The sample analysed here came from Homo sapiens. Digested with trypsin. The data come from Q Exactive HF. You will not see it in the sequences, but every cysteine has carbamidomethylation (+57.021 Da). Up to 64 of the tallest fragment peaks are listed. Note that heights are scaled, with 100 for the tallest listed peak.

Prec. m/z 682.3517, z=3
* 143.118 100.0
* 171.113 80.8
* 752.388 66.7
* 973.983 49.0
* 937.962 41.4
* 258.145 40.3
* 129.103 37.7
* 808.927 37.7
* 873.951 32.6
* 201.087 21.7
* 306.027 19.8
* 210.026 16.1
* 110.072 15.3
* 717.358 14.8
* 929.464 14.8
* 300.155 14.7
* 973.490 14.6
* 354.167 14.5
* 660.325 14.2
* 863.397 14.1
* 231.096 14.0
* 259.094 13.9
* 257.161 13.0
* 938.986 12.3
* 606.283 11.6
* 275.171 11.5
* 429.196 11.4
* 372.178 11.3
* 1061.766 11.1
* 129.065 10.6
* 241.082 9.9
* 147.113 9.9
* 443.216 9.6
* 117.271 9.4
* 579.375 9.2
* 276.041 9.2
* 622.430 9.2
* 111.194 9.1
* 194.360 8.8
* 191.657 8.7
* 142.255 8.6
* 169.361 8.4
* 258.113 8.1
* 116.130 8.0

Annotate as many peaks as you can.
a(2) at 143.118, b(2) at 171.113, y(13)++ at 752.388, y(16)++ at 937.962, y(2)-NH3 at 258.145, y(1)-H2O at 129.103, y(14)++ at 808.927, int(AE) at 201.087, y(16)-NH3++ at 929.464, b(3) at 300.155, y(17)++ at 973.490, int(EEL-H2O) at 354.167, y(11)++ at 660.325, int(EE-CO) at 231.096, int(EE) at 259.094, y(2)-H2O at 257.161, y(2) at 275.171, b(4) at 429.196, int(EEL) at 372.178, int(EE-H2O) at 241.082, y(1) at 147.113, int(AEEL) at 443.216

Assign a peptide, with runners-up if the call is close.
VAEELALEQAKKESEDQK (very strong, 99%)

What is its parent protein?
MICOS complex subunit MIC19 (CHCHD3, Q9NX63), residues 66 to 83.